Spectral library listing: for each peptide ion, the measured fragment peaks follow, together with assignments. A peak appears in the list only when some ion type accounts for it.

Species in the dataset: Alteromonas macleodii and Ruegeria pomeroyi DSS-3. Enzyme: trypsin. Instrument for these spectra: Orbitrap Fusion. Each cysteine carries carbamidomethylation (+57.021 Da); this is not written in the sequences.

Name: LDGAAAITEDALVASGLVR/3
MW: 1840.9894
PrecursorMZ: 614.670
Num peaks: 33
171.112 5 VA internal
175.119 14 y1
201.123 4 a2
229.118 7 b2
231.097 4 TE internal
244.092 6 DGA internal
257.160 6 y2-NH3
258.143 4 a3
271.139 6 GAAA internal
274.187 5 y2
286.140 7 b3
315.130 7 DGAA internal
329.182 5 ASGL internal
346.124 12 TED internal
387.270 4 y3
417.161 4 TEDA internal
444.292 27 y4
459.208 4 ITED internal
481.240 4 b6-H2O
499.251 17 b6
531.324 54 y5
584.349 6 y6-H2O
602.361 100 y6
612.334 10 b7
701.429 62 y7
814.513 15 y8
885.552 6 y9
957.450 12 b10
1000.582 6 y10
1010.478 7 b11-H2O
1028.487 15 b11
1141.572 5 b12
1230.665 4 y12
Conf.: firm

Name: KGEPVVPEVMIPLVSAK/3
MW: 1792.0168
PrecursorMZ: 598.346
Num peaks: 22
183.149 14 IP-CO internal
199.107 13 EP-CO internal
211.144 21 IP internal
227.102 32 EP internal
305.181 25 y3
307.697 17 y6^2+
310.212 12 PLV internal
315.165 11 b3
326.170 16 EPV internal
404.249 13 y4
412.218 11 b4
511.286 18 b5
582.361 10 a6
592.342 8 y11^2+
610.355 56 b6
614.386 100 y6
727.470 19 y7
836.449 38 b8
858.510 21 y8
935.517 34 b9
957.578 12 y9
1066.557 24 b10
Conf.: firm